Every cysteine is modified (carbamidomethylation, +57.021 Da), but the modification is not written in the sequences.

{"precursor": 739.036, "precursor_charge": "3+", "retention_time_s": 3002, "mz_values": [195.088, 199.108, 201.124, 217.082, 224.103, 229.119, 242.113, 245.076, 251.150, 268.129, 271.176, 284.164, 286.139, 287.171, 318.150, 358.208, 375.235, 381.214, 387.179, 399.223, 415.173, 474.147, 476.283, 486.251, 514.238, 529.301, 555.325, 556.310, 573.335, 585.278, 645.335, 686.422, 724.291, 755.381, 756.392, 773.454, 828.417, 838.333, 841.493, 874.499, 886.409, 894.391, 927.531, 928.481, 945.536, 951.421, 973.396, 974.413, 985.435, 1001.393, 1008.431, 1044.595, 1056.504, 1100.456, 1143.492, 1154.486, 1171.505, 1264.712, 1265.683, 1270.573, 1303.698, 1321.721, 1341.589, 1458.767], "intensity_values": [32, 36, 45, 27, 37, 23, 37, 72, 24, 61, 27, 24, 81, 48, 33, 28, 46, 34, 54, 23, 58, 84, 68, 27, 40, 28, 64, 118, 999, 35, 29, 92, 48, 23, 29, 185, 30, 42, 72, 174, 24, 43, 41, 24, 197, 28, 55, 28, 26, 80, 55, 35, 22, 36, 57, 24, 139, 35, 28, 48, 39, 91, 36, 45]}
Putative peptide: GIDENDIHGGYVATSIPTSLR
How sure: almost certain
PTMs: none
Bond coverage: 13 of 20
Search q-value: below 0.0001
From protein: Eukaryotic release factor 3 (LMXM_11_1170, E9ANQ6)
Protein positions: 628-648
Protein's organism: Leishmania mexicana
Observed mass: 2214.086 Da
Order taken from the database: G1-D3, E4-I7, S19-R21
Ion assignments:
195.088	int. HG
199.108	int. PT
201.124	int. SI
217.082	int. DE-CO
229.119	int. ID
245.076	int. DE
251.150	int. IH
268.129	b(3)-H2O
271.176	y(2)-NH3
286.139	b(3)
287.171	y(5)++
358.208	y(3)-NH3
375.235	y(3)
399.223	int. TSIP
415.173	int. HGGY
474.147	int. DEND
476.283	y(4)
555.325	y(5)-H2O
556.310	y(5)-NH3
573.335	y(5)
686.422	y(6)
773.454	y(7)
874.499	y(8)
894.391	b(8)
927.531	y(9)-H2O
945.536	y(9)
951.421	b(9)
1008.431	b(10)
1044.595	y(10)
1154.486	b(11)-NH3
1171.505	b(11)
1264.712	y(12)
1270.573	b(12)
1303.698	y(13)-H2O
1321.721	y(13)
1341.589	b(13)
1458.767	y(14)

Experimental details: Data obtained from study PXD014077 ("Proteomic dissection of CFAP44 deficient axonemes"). The biological source of the sample is Leishmania mexicana MHOM/GT/2001/U1103. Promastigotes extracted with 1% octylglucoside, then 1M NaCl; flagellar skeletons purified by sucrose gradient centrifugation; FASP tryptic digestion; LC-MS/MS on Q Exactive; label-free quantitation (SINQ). Experimental condition: strain: MHOM/GT/2001/U1103 Cas9 T7; material: flagellar skeletons (axonemes) of promastigotes; genotype: parental (Cas9 T7); extract: detergent- and salt-insoluble flagellar skeleton fraction. Proteolysis: trypsin. MS2 spectra: HCD, acquired on Q Exactive.